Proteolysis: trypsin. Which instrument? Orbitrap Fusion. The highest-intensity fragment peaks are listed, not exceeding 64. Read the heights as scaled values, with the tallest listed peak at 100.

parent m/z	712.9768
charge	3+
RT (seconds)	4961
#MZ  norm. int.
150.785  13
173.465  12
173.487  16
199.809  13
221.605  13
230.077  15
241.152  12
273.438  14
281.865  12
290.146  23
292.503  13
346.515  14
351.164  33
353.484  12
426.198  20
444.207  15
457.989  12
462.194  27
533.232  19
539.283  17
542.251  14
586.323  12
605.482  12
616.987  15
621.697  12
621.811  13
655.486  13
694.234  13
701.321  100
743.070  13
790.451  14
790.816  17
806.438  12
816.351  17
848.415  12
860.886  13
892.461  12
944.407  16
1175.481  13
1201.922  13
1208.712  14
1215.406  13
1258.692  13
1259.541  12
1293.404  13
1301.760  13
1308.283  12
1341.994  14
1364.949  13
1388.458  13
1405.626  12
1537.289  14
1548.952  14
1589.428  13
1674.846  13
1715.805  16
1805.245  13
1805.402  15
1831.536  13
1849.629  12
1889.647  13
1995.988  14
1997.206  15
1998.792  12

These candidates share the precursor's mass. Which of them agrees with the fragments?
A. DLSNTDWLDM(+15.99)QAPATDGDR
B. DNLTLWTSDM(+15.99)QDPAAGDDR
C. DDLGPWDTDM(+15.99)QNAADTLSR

B, peptide DNLTLWTSDM(+15.99)QDPAAGDDR. b and y ions with a match: 2 for A, 10 for B and 0 for C.

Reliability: high
Identified fragments: y7 = 701.321, y7^2 = 351.164, y4 = 462.194, y2 = 290.146, b4-H2O = 426.198, y5 = 533.232, y14^2 = 790.816, y8 = 816.351, b5-H2O = 539.283, y9 = 944.407, b2 = 230.077, b4 = 444.207